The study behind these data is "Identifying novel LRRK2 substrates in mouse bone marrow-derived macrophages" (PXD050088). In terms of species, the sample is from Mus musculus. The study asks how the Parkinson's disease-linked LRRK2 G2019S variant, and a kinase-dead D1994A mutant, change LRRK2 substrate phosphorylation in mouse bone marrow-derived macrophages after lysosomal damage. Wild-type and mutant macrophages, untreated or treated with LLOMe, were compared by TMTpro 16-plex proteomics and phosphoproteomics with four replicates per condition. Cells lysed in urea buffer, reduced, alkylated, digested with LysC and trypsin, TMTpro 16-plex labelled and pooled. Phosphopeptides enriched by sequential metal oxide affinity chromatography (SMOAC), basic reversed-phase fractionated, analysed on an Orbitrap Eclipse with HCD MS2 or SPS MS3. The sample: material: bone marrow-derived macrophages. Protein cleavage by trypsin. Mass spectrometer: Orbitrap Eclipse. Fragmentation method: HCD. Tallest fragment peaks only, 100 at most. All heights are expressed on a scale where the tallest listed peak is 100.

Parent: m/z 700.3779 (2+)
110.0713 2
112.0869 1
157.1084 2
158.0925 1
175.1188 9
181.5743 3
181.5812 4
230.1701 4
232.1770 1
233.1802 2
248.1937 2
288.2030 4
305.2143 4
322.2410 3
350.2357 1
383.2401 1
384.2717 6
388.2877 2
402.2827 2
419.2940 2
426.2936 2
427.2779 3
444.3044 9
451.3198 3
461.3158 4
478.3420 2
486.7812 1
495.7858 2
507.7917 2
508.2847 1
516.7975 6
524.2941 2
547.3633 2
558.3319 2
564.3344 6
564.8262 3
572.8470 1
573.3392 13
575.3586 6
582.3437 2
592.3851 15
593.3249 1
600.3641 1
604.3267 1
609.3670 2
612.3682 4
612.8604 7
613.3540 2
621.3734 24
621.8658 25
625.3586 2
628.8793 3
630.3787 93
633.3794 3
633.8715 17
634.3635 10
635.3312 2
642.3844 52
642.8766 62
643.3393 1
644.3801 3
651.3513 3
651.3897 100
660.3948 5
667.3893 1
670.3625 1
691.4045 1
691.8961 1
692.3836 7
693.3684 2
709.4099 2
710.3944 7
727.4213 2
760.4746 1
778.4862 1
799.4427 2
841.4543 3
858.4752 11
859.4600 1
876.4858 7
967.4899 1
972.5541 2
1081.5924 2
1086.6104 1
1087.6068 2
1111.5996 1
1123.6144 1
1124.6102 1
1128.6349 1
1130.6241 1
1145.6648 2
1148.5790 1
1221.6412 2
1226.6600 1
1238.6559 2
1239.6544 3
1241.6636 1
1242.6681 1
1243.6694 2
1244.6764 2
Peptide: [+304.2071]-RNS[+79.9663]VDRIR (confidence 0.99)
Calculated monoisotopic mass: 1398.7418 Da; Precursor mass error: -0.4 ppm; Matched intensity: 27%; Taxon: Mus musculus; Order not fixed by the main ion series: S3-D5
Explained peaks: imm R-17 at 112.0869; y_1-18 at 157.1084; y_1-17 at 158.0925; y_1 at 175.1188; y_2 at 288.2030; tag ion at 305.2143; y_3-18 at 426.2936; y_3-17 at 427.2779; y_3 at 444.3044; b_1 at 461.3158; b_6-98(2+) at 507.7917; a_2 at 547.3633; b_2-17 at 558.3319; b_7-98(2+) at 564.3344; b_2 at 575.3586; b_3-98 at 644.3801; precursor-98(2+) at 651.3897; y_6-98 at 727.4213; b_5-98 at 858.4752